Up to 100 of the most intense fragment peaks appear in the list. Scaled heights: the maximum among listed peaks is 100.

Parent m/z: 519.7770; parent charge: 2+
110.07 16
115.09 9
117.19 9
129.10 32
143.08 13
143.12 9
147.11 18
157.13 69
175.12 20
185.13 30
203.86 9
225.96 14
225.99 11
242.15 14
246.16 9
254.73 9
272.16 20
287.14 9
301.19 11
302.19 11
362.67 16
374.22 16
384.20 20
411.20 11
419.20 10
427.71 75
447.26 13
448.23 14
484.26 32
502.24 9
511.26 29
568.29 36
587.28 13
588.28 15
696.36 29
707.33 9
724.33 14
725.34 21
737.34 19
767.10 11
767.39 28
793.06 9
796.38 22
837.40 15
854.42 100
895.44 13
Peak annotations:
y1 +R: 175.12
y2 +A: 246.16
y3 +Q: 374.22
y4 +H[Carbamidomethyl]: 568.29
y5 +Q: 696.36
y6 +A: 767.39
y6^2+: 384.20
y7 +S: 854.42
y7^2+: 427.71
y8^2+ +L: 484.26
b2 +AL: 185.13
b3 +S: 272.16
y7-NH3: 837.40
y7-NH3^2+: 419.20
a2: 157.13
p-NH3^2+: 511.26
internal-SAQ: 287.14
imm(H): 110.07
Possible sequences:
#1 ALSAQH[Carbamidomethyl]QAR, highly likely
Molecular formula: C42H71N17O14 | Monoisotopic mass: 1037.5366 Da | Intensity explained: 60% | Backbone bonds with an ion: 8 of 8 | Neutral mass: 1037.539 Da

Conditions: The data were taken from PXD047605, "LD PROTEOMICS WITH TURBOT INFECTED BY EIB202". The sample originates from Scophthalmus maximus. The sample: material: liver lipid droplets; time: 48 hours post-injection; treatment: PBS injection (control). The protein sample was treated with trypsin for digestion. These are HCD spectra acquired on Q Exactive HF.